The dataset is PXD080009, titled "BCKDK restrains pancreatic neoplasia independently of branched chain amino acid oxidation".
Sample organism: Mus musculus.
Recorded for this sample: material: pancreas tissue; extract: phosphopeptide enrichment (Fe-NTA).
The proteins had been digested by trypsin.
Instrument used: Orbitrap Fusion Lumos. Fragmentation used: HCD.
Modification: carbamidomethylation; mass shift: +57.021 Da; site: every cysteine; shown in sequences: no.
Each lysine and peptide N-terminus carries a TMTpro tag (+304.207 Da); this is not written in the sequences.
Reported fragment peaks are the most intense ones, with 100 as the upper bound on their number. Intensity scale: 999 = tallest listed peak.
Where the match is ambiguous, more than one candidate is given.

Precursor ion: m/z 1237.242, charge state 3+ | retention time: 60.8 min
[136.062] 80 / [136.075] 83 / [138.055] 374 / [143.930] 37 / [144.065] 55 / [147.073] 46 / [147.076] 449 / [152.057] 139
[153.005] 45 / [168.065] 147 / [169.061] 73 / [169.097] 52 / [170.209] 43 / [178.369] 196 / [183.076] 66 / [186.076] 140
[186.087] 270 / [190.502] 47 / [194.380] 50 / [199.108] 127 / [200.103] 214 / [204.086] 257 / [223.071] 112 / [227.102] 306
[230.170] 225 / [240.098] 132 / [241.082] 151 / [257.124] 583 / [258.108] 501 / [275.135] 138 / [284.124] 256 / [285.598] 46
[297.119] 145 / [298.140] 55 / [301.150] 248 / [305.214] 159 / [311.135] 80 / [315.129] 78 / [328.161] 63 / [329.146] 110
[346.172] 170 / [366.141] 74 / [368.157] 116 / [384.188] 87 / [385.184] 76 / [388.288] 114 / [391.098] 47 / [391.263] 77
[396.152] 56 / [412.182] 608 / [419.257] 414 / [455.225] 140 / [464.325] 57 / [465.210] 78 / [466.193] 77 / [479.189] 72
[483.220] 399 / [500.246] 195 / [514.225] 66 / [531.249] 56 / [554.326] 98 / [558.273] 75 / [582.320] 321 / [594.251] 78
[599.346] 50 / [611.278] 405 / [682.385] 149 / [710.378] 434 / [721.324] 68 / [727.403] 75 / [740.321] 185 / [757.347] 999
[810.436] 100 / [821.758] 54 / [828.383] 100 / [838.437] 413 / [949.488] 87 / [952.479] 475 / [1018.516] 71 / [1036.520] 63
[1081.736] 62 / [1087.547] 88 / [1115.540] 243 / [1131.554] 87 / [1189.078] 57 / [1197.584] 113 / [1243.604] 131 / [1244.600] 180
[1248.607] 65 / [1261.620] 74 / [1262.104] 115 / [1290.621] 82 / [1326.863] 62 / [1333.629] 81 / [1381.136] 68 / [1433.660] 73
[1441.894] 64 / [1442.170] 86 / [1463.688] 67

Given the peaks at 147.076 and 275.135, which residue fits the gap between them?
The gap is 128.059, which matches glutamine (Q), residue mass 128.059.

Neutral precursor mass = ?
Neutral mass: 3708.704 Da; formula: (m/z − 1.00728) × 3.

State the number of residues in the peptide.
Residue count: 28.

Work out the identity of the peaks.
{"y1": 147.076, "y2": 275.135, "y3": 346.172, "y5": 531.249, "y7": 757.347, "y8": 828.383, "b1": 419.257, "b2": 582.320, "b3": 710.378, "b4": 838.437, "b5": 952.479, "b6": 1115.540, "b7": 1243.604, "b18++": 1333.629, "y2-H2O": 257.124, "y2-NH3": 258.108, "y3-H2O": 328.161, "y3-NH3": 329.146, "y5-NH3": 514.225, "y7-NH3": 740.321, "b14-NH3++": 1131.554, "a1": 391.263, "a2": 554.326, "a3": 682.385, "a4": 810.436, "a6": 1087.547, "PEG internal": 284.124, "EGQ-H2O internal": 297.119, "APE internal": 298.140, "EGQ internal": 315.129, "GQAQ internal": 385.184, "PEGQ internal": 412.182, "PEGQA internal": 483.220, "PEGQAQ internal": 611.278, "immonium Y": 136.075, "intact tag": 305.214, "b7 13C": 1244.600}

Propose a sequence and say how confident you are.
1. NYQQNYQNSESGEKNEGSESAPEGQAQQ (very strong)

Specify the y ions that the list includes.
y1, y2, y3, y5, y7 and y8.